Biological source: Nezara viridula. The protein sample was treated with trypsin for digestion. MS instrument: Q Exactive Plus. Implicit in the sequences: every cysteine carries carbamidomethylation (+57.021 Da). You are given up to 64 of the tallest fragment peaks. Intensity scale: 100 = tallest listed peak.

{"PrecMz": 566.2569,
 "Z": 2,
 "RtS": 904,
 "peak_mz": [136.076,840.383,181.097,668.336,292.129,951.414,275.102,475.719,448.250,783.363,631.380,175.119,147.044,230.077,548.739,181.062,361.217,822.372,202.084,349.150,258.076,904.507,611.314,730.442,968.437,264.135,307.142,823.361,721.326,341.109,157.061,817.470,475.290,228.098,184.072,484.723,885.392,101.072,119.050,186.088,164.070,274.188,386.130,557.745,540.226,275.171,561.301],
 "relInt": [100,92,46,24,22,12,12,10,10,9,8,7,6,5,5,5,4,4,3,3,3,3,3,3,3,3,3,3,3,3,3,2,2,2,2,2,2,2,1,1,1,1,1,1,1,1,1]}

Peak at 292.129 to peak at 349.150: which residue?
The gap comes to 57.021. The residue that fits is glycine (G), residue mass 57.021.

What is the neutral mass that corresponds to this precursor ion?
1130.499 Da, from (m/z − 1.00728) × 2.

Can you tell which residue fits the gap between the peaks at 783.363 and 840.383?
Spacing 57.020 -> glycine (G), residue mass 57.021.

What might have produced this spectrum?
YQGN[Deamidated]GYSSVR
Reliability: firm

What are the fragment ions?
101.072 -> imm. Q, 136.076 -> imm. Y, 175.119 -> y1, 186.088 -> int QG, 230.077 -> int GN[Deamidated]G, 264.135 -> a2, 274.188 -> y2, 275.102 -> b2-NH3, 292.129 -> b2, 349.150 -> b3, 361.217 -> y3, 448.250 -> y4, 475.719 -> y9-H2O++, 484.723 -> y9++, 557.745 -> p-NH3++, 611.314 -> y5, 668.336 -> y6, 783.363 -> y7, 822.372 -> y8-H2O, 823.361 -> y8-NH3, 840.383 -> y8, 951.414 -> y9-NH3, 968.437 -> y9

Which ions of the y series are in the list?
y1, y2, y3, y4, y5, y6, y7, y8 and y9.

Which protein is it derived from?
RRM domain-containing protein (NEZAVI_LOCUS15065, A0A9P0HT35), residues 177 to 186.